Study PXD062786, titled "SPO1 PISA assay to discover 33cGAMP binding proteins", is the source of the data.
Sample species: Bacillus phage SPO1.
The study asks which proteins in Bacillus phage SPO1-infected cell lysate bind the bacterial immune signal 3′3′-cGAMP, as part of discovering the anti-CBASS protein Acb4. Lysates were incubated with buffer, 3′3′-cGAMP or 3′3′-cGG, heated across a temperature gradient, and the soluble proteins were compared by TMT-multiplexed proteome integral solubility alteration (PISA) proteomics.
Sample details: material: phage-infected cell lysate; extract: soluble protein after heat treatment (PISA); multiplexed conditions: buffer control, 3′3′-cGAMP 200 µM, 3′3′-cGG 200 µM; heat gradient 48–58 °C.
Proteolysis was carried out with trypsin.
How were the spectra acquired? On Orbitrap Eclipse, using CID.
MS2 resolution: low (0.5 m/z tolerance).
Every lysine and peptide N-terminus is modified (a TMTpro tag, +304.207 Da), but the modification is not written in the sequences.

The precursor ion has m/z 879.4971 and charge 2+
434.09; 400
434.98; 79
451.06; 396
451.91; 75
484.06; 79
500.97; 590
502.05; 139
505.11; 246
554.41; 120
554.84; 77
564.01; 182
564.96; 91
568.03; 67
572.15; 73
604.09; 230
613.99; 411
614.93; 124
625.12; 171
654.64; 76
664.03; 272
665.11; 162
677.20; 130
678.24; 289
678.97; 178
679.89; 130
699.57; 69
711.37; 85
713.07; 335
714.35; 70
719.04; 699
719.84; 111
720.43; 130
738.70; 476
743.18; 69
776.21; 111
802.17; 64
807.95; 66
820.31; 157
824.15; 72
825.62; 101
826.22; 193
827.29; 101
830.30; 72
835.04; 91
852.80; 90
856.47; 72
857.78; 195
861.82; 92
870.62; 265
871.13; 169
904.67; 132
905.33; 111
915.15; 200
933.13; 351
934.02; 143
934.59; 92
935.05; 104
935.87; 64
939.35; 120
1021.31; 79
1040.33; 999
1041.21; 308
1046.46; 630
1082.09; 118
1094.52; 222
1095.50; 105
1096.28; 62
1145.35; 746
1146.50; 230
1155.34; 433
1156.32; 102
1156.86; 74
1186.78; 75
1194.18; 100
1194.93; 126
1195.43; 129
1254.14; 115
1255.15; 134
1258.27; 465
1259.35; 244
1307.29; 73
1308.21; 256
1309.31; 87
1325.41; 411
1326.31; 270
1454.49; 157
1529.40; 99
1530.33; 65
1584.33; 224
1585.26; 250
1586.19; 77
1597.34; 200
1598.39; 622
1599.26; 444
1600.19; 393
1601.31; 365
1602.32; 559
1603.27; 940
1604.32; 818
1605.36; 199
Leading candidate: DEDGNVFLLK (prob. 0.90)
Mods: only the fixed ones; Share of listed intensity explained: 5%; Bond coverage: 3 of 9
Identified fragments: 451.06 (y1), 451.91 (y1 isotope), 870.62 (p-H2O++), 934.59 (b6), 1094.52 (y7), 1095.50 (y7 isotope)